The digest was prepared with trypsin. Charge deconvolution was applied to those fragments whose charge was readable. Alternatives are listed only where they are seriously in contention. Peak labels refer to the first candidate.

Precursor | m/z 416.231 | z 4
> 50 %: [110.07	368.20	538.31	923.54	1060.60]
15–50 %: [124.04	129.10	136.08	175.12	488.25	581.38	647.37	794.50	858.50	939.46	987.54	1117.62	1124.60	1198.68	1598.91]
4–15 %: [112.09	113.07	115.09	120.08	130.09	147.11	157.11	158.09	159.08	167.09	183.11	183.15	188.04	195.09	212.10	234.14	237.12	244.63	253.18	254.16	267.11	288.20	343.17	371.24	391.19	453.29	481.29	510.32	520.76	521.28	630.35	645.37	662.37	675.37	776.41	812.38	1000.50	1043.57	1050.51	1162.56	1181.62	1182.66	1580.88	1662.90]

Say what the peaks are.
175.12 is y1+ +R, 288.20 is y2+ +L, 645.37 is y5+ +PIM[+15.9949], 858.50 is y7+ +GR, 987.54 is y8+ +E, 1124.60 is y9+ +H, 1181.62 is y10+ +G, 254.16 is b2+ +RP, 368.20 is b3+ +N, 481.29 is b4+ +L, 538.31 is b5+ +G, 675.37 is b6+ +H, 157.11 is y1-H2O+, 158.09 is y1-NH3+, 371.24 is y3-CH4SO+, 581.38 is y5-CH4SO+, 794.50 is y7-CH4SO+, 923.54 is y8-CH4SO+, 1060.60 is y9-CH4SO+, 1117.62 is y10-CH4SO+, 521.28 is b5-NH3+, 1000.50 is b9-NH3+, 453.29 is a4+, 510.32 is a5+, 647.37 is a6+, 343.17 is internal EGR, 110.07 is H immonium, 112.09 is R-NH3 immonium

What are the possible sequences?
RPNLGHEGRPIM[+15.9949]LR (prob. 99%)